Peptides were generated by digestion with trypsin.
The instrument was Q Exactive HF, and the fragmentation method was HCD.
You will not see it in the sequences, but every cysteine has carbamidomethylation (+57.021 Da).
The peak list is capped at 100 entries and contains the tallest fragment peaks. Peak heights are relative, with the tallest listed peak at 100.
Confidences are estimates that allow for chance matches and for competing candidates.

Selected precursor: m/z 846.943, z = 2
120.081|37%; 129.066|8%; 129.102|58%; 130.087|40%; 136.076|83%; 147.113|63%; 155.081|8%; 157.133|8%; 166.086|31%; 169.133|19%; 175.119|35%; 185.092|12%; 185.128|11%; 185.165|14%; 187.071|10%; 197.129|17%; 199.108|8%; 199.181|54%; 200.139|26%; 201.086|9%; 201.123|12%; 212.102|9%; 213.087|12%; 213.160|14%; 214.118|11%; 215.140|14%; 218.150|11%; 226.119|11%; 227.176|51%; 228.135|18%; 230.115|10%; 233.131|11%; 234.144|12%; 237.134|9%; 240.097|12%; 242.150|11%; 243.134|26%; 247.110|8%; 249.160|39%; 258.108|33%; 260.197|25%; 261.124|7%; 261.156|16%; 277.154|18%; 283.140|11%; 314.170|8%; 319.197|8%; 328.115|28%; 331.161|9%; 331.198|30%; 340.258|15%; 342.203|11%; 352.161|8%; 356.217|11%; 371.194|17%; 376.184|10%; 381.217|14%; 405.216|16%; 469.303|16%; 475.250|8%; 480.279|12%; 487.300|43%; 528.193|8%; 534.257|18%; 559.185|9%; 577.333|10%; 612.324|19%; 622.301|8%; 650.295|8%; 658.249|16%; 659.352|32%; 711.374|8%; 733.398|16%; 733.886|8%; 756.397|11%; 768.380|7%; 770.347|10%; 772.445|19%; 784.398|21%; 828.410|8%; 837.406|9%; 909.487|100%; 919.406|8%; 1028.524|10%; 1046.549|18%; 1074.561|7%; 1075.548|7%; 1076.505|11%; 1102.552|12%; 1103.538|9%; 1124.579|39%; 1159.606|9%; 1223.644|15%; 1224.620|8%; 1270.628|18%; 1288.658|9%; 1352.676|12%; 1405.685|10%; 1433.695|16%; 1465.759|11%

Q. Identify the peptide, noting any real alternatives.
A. YLQELHPNAFGYIK
Est. probability: 0.99
Other possibilities: none in contention

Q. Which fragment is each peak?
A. y(1) +K 147.11 | y(2) +I 260.20 | y(4) +GY 480.28 | y(8) 909.49 | y(9) +H 1046.55 | y(10) +L 1159.61 | y(11) +E 1288.66 | b(2) +YL 277.15 | b(3) +Q 405.22 | b(4) +E 534.26 | b(6) +LH 784.40 | b(11) 1270.63 | b(12) +Y 1433.70 | y(1)-18 129.10 | y(1)-17 130.09 | y(13)-18^2+ 756.40 | a(2) 249.16 | a(12) 1405.69 | internal PNA 283.14 | internal LQE 371.19 | internal PNAFGY 650.30 | imm. F 120.08 | imm. Y 136.08
Probable second peptide in the scan: LILEVSQHLGDNVVR, 2+, precursor 846.48. Ions: y(1) 175.12 | b(2) 227.18 | b(3) 340.26 | b(4) 469.30 | y(4) 487.30 | y(6) 659.35 | y(10) 1124.58 | y(11) 1223.64